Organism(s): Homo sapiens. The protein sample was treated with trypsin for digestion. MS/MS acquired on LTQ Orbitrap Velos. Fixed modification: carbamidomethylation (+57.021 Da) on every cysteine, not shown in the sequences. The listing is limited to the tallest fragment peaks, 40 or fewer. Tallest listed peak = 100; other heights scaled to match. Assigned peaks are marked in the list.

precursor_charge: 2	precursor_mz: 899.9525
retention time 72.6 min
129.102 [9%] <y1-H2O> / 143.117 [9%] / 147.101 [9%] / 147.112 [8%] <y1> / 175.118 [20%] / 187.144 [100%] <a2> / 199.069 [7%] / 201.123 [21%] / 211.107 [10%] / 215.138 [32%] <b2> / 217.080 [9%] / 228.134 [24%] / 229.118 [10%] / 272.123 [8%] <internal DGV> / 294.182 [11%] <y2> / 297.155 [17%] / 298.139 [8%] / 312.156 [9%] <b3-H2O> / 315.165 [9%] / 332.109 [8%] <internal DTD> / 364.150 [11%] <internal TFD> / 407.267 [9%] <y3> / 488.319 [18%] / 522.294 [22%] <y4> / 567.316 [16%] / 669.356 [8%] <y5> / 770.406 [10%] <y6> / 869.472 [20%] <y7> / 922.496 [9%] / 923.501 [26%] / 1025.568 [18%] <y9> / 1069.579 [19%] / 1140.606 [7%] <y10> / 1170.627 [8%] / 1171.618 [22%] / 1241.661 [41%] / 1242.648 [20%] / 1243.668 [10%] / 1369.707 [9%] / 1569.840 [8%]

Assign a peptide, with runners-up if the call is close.
TLDTDLDGVVTFDLFK
Chance of being right: 0.90
Apparently also in the isolation window: VQSLQATFGTFESILR, 2+, precursor 898.98. Ions: y1 175.118, b2 228.134, b3 315.165, y4 488.319, y8 922.496, y12 1369.707